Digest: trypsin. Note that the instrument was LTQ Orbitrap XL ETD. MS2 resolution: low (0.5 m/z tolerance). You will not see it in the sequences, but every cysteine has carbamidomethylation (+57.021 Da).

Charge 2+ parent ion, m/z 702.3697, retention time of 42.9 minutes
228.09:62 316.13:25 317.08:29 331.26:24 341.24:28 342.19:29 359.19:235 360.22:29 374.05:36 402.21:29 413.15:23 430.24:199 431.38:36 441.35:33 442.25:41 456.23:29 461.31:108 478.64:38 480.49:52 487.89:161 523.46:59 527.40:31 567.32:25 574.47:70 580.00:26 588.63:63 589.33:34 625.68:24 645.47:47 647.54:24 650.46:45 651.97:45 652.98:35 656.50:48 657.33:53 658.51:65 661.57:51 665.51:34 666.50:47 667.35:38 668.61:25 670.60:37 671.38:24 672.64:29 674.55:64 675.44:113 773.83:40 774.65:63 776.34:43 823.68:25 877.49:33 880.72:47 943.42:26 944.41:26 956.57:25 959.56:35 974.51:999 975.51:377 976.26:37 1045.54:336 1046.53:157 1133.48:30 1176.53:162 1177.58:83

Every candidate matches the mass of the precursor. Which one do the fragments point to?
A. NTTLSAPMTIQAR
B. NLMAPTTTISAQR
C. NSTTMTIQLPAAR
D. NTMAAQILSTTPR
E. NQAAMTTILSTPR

Answer: B, NLMAPTTTISAQR. Compare the matched b and y ions: 8 for A, 18 for B, 4 for C, 2 for D and 2 for E.

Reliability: very high
Annotation: 228.09 b2; 331.26 a3; 341.24 b3-H2O; 342.19 b3-NH3; 359.19 b3; 360.22 b3 M+1; 402.21 a4; 413.15 b4-NH3; 430.24 b4; 431.38 b4 M+1; 461.31 y4; 487.89 y9++; 527.40 b5; 574.47 y5; 657.33 y6-H2O; 675.44 y6; 776.34 y7; 877.49 y8; 943.42 b9; 956.57 y9-H2O; 974.51 y9; 975.51 y9 M+1; 1045.54 y10; 1046.53 y10 M+1; 1176.53 y11; 1177.58 y11 M+1